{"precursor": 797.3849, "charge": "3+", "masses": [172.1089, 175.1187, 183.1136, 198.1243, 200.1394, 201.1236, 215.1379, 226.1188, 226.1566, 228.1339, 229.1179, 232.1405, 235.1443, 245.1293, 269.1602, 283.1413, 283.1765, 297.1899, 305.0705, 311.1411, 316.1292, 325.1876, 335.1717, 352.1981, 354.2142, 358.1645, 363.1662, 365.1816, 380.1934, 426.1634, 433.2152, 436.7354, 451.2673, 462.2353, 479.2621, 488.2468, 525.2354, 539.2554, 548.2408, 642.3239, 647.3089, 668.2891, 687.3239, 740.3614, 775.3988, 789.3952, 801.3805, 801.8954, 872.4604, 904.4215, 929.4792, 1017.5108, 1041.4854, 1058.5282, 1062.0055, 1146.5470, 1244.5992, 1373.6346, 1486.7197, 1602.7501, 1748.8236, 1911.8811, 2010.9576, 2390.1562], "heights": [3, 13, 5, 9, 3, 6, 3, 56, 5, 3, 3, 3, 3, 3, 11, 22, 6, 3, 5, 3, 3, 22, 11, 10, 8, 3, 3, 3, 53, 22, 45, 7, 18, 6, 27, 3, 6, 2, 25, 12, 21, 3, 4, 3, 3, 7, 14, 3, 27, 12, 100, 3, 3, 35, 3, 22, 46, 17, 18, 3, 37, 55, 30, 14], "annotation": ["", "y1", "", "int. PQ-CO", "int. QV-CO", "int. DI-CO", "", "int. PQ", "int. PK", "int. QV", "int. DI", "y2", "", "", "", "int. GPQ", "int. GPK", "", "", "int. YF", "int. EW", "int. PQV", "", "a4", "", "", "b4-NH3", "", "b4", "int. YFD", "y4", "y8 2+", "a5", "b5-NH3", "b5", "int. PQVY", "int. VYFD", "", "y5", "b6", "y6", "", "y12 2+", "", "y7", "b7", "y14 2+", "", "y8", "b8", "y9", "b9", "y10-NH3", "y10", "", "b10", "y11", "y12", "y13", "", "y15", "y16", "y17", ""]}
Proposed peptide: PGPQVYFDIEWEGPKVDSNGR, probability 99%
Mods: none | Chemical formula: C108H156N28O34 | Monoisotopic mass: 2389.1339 Da | Precursor error: -0.4 ppm | Explained intensity: 90% | Protein match: Peptidyl-prolyl cis-trans isomerase (BJF96_g9547, A0A2J8BQY5) | Location: 2-22 | Order not shown by the fragments: P1-Q4, S18-N19

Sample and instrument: Biological source: Verticillium dahliae JR2. Recorded for this sample: strain: JR2; material: mycelium; medium: potato dextrose medium; time: 5 days growth; extract: GFP-Trap pull-down eluate. The proteins had been digested by trypsin. Instrument | Q Exactive HF. Where isotope peaks gave a fragment's charge, it was converted to its singly charged m/z.